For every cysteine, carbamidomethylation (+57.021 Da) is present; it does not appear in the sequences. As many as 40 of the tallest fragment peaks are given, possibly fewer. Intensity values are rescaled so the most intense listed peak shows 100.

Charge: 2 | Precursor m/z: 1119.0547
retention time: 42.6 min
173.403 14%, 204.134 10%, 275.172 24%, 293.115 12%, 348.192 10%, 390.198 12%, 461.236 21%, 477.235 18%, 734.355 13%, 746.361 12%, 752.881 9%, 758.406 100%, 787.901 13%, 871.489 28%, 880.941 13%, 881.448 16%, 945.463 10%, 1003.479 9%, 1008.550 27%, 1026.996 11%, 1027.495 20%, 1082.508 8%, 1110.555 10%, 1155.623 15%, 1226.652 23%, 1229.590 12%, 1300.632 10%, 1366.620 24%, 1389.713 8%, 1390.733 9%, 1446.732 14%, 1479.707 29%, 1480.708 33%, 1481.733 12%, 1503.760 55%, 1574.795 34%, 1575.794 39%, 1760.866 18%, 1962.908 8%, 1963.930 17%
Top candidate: ALYEWAGGYAFHLPTVADAGK 99%
Protein's organism: Ferrimicrobium acidiphilum
Measured neutral mass: 2236.095 Da
Cleavage: one end was not made by the enzyme
Labelled peaks:
mz,ion
204.134,y2
275.172,y3
390.198,y4
461.236,y5
758.406,y8
871.489,y9
1008.550,y10
1155.623,y11
1226.652,y12
1389.713,y13
1446.732,y14
1503.760,y15
1574.795,y16
787.901,y16(2+)
1760.866,y17
880.941,y17(2+)
945.463,y18(2+)
1026.996,y19(2+)
348.192,b3
477.235,b4
734.355,b6
1366.620,b12
1479.707,b13
293.115,internal-YE
881.448,y17(2+) iso1
1027.495,y19(2+) iso1
1480.708,b13 iso1
1575.794,y16 iso1

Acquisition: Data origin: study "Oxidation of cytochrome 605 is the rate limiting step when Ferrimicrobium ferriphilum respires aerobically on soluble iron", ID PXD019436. organism=Ferrimicrobium acidiphilum DSM 19497. Conditions of this sample: strain: DSM 19497; material: cells. Digestion protease: trypsin. Instrument: Orbitrap Fusion, HCD.